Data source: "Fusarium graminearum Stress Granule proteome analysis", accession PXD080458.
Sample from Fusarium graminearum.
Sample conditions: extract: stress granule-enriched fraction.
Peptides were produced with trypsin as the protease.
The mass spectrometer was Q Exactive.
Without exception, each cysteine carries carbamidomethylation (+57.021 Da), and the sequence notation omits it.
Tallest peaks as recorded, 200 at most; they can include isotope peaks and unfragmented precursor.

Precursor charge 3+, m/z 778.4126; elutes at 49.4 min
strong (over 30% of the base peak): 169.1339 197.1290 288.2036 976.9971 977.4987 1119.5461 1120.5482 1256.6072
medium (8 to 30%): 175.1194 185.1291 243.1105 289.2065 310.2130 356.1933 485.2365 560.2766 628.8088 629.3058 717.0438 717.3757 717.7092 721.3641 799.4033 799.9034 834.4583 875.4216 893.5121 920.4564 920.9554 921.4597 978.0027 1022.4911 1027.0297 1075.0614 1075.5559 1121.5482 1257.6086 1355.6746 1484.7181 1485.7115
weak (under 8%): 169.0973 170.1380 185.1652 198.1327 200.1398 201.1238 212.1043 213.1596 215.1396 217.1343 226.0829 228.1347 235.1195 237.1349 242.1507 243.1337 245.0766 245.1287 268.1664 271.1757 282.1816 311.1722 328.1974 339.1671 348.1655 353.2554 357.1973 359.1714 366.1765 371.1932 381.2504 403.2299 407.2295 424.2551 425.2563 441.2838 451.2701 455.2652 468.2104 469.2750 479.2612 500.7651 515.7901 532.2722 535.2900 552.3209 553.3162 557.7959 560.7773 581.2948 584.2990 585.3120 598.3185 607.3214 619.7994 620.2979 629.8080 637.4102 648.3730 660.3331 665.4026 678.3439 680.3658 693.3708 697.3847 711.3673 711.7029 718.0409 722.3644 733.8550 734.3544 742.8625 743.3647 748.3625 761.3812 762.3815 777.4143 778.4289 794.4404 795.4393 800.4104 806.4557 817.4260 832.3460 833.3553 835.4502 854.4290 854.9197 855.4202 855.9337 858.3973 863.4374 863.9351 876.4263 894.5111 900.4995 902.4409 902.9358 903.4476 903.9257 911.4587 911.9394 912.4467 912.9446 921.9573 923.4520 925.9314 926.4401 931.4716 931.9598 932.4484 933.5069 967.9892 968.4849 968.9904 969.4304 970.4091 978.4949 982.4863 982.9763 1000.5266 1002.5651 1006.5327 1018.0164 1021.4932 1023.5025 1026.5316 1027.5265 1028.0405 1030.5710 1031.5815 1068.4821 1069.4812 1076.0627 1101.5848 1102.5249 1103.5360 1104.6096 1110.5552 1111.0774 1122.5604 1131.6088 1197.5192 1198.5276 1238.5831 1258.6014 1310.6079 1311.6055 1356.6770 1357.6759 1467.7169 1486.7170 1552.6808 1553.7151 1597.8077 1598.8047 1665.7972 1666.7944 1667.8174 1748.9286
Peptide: IAPVINQIEVHPFNTQEDIR
Estimated confidence: 0.99
Chemical formula: C104H165N29O32; Monoisotopic mass: 2332.2175 Da; Mass error: -0.7 ppm; Share of listed intensity explained: 80%; Backbone bonds with an ion: 18 of 19; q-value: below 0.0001; Observed mass: 2332.216 Da
Marked peaks: 169.0973 is int AP | 169.1339 is int PV-28 | 170.1380 is int PV-28 iso1 | 175.1194 is y(1) | 185.1291 is b(2) | 185.1652 is int VI-28 | 197.1290 is int PV | 198.1327 is int PV iso1 | 200.1398 is int IN-28 | 213.1596 is int VI | 215.1396 is int IE-28 | 217.1343 is int PF-28 | 228.1347 is int IN | 235.1195 is int HP | 237.1349 is int VH | 242.1507 is int QI | 243.1105 is int NQ | 243.1337 is int IE | 245.0766 is int ED | 245.1287 is int PF | 268.1664 is int APV | 271.1757 is y(2)-17 | 282.1816 is b(3) | 288.2036 is y(2) | 289.2065 is y(2) iso1 | 310.2130 is int PVI | 348.1655 is int EVH-18 | 353.2554 is a(4) | 356.1933 is int INQ | 357.1973 is int INQ iso1 | 359.1714 is int PFN | 366.1765 is int EVH | 371.1932 is int QIE | 381.2504 is b(4) | 403.2299 is y(3) | 424.2551 is int PVIN | 425.2563 is int PVIN iso1 | 455.2652 is int VINQ | 469.2750 is int INQI | 479.2612 is int IEVH | 485.2365 is int NQIE | 532.2722 is y(4) | 560.2766 is y(9)^2+ | 560.7773 is y(9)^2+ iso1 | 619.7994 is y(10)-18^2+ | 620.2979 is y(10)-18^2+ iso1 | 628.8088 is y(10)^2+ | 629.3058 is y(10)^2+ iso1 | 629.8080 is y(10)^2+ iso2 | 660.3331 is y(5) | 665.4026 is int PVINQI | 678.3439 is y(11)^2+ | 717.0438 is y(18)^3+ | 717.3757 is y(18)^3+ iso1 | 717.7092 is y(18)^3+ iso2 | 718.0409 is y(18)^3+ iso3 | 733.8550 is y(12)-18^2+ | 734.3544 is y(12)-18^2+ iso1 | 742.8625 is y(12)^2+ | 743.3647 is y(12)^2+ iso1 | 761.3812 is y(6) | 762.3815 is y(6) iso1 | 799.4033 is y(13)^2+ | 799.9034 is y(13)^2+ iso1 | 800.4104 is y(13)^2+ iso2 | 854.4290 is y(14)-18^2+ | 854.9197 is y(14)-17^2+ | 855.4202 is y(14)-17^2+ iso1 | 858.3973 is y(7)-17 | 863.4374 is y(14)^2+ | 863.9351 is y(14)^2+ iso1 | 875.4216 is y(7) | 876.4263 is y(7) iso1 | 911.4587 is y(15)-18^2+ | 911.9394 is y(15)-17^2+ | 912.4467 is y(15)-17^2+ iso1 | 912.9446 is y(15)-17^2+ iso2 | 920.4564 is y(15)^2+ | 920.9554 is y(15)^2+ iso1 | 921.4597 is y(15)^2+ iso2 | 921.9573 is y(15)^2+ iso3 | 967.9892 is y(16)-18^2+ | 968.4849 is y(16)-17^2+ | 968.9904 is y(16)-17^2+ iso1 | 976.9971 is y(16)^2+ | 977.4987 is y(16)^2+ iso1 | 978.0027 is y(16)^2+ iso2 | 1018.0164 is y(17)-17^2+ | 1022.4911 is y(8) | 1023.5025 is y(8) iso1 | 1026.5316 is y(17)^2+ | 1027.0297 is y(17)^2+ iso1 | 1027.5265 is y(17)^2+ iso2 | 1075.0614 is y(18)^2+ | 1075.5559 is y(18)^2+ iso1 | 1076.0627 is y(18)^2+ iso2 | 1102.5249 is y(9)-17 | 1103.5360 is y(9)-17 iso1 | 1119.5461 is y(9) | 1120.5482 is y(9) iso1 | 1121.5482 is y(9) iso2 | 1122.5604 is y(9) iso3 | 1256.6072 is y(10) | 1257.6086 is y(10) iso1 | 1258.6014 is y(10) iso2 | 1355.6746 is y(11) | 1356.6770 is y(11) iso1 | 1357.6759 is y(11) iso2 | 1484.7181 is y(12) | 1485.7115 is y(12) iso1 | 1486.7170 is y(12) iso2 | 1597.8077 is y(13) | 1598.8047 is y(13) iso1